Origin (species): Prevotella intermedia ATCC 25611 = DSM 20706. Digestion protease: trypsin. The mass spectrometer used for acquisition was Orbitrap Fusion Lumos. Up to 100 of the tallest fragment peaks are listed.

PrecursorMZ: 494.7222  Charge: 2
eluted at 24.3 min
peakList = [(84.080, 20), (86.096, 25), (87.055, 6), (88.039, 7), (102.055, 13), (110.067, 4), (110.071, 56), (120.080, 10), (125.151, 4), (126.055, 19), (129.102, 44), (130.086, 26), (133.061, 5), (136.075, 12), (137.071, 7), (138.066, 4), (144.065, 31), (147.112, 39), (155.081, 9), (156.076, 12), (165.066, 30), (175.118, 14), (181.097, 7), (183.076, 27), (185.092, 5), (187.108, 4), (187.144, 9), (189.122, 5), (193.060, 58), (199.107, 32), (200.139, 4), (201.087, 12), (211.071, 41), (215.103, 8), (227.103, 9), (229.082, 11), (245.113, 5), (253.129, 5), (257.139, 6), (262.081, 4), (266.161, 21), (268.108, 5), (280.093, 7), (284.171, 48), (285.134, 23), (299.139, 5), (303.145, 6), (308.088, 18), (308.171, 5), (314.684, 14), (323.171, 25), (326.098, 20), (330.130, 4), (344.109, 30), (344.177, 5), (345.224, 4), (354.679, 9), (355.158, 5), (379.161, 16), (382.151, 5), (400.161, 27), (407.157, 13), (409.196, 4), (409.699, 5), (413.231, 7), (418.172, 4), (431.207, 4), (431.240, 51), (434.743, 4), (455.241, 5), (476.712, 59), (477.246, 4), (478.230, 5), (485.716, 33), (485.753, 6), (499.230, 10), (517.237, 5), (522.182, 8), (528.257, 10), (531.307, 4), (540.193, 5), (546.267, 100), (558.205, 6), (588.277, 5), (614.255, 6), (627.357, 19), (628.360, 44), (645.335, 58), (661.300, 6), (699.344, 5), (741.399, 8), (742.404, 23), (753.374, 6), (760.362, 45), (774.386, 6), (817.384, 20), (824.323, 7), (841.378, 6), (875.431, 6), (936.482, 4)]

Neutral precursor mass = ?
A neutral mass of 987.430 Da follows from (m/z − 1.00728) × 2.

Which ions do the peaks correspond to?
147.11 → y(1) +K
284.17 → y(2) +H
431.24 → y(3) +F
546.27 → y(4) +D
645.34 → y(5) +V
323.17 → y(5)++
760.36 → y(6) +D
817.38 → y(7) +G
409.20 → y(7)++
229.08 → b(2) +[Acetyl]-EG
344.11 → b(3) +D
558.21 → b(5) +VD
129.10 → y(1)-H2O
130.09 → y(1)-NH3
266.16 → y(2)-H2O
413.23 → y(3)-H2O
528.26 → y(4)-H2O
211.07 → b(2)-H2O
326.10 → b(3)-H2O
540.19 → b(5)-H2O
824.32 → b(7)-H2O
144.07 → a(1)
201.09 → a(2)
485.72 → precursor-H2O++
187.11 → internal-DV-CO
215.10 → internal-DV
257.14 → internal-FH-CO
285.13 → internal-FH
330.13 → internal-DVD
400.16 → internal-DFH
499.23 → internal-VDFH
84.08 → K-NH3 immonium
88.04 → D immonium
102.06 → E immonium
110.07 → H immonium
120.08 → F immonium

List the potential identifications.
#1 [Acetyl]-EGDVDFHK (confidence 0.85)
#2 none of these (confidence 0.15)

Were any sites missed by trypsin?
There are none.